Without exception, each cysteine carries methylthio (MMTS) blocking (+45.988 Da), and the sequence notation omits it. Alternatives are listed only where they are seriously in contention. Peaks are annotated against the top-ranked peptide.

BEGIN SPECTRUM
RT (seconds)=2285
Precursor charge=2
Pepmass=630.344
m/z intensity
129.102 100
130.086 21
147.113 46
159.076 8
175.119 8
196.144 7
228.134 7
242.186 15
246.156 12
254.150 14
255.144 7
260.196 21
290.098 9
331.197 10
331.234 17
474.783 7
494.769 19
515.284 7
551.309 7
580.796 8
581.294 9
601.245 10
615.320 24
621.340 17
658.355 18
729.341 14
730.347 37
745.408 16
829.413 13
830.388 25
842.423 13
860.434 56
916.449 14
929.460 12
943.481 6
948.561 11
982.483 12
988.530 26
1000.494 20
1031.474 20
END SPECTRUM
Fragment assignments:
147.11: y1
260.20: y2
331.23: y3
745.41: y7
860.43: y8
988.53: y9
494.77: y9++
551.31: y10++
159.08: b2
515.28: b5
830.39: b8
929.46: b9
1000.49: b10
129.10: y1-H2O
130.09: y1-NH3
242.19: y2-H2O
842.42: y8-H2O
254.15: b3-H2O
982.48: b10-H2O
621.34: precursor-H2O++
Suggested sequence: GTLKDGEEVAIK
Certainty: 99%
Calculated monoisotopic mass: 1258.6769 Da | Matched intensity: 65% | Cleavages seen: 8 of 11 | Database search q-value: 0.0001 | Stretches of unproven order: G1-T2, G6-E8

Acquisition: Sample from Marchantia polymorpha. Protease for the digest: trypsin. The spectra come from Orbitrap Exploris 480, and fragmentation was by HCD.